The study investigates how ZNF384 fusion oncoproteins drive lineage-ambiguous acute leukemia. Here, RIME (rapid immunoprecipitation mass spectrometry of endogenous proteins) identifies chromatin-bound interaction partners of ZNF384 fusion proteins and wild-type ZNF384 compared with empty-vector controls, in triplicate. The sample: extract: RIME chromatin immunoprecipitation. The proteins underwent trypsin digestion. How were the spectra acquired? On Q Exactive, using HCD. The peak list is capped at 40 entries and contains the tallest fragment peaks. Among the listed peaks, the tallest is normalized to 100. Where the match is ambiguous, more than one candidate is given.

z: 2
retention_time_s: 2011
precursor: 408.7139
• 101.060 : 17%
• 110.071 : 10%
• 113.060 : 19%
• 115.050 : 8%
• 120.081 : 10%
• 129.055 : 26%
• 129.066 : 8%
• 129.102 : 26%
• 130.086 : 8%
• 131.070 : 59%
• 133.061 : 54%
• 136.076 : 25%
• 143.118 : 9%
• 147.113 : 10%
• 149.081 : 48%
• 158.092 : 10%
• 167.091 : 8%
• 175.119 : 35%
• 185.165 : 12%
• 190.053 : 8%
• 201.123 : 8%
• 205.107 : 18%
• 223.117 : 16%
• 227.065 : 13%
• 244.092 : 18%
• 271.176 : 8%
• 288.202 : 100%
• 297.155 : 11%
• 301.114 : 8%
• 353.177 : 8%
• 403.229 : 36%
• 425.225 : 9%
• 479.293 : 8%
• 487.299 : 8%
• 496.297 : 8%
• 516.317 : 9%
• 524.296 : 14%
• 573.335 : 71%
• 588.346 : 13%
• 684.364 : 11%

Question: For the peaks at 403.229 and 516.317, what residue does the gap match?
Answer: It works out to 113.088, which fits leucine or isoleucine (L/I) (residue mass 113.084).

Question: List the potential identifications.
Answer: NEGIEVR
How sure: confident

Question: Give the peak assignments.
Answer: 158.092 -> y1-NH3, 175.119 -> y1, 227.065 -> b2-NH3, 244.092 -> b2, 301.114 -> b3, 403.229 -> y3, 516.317 -> y4, 573.335 -> y5, 684.364 -> y6-H2O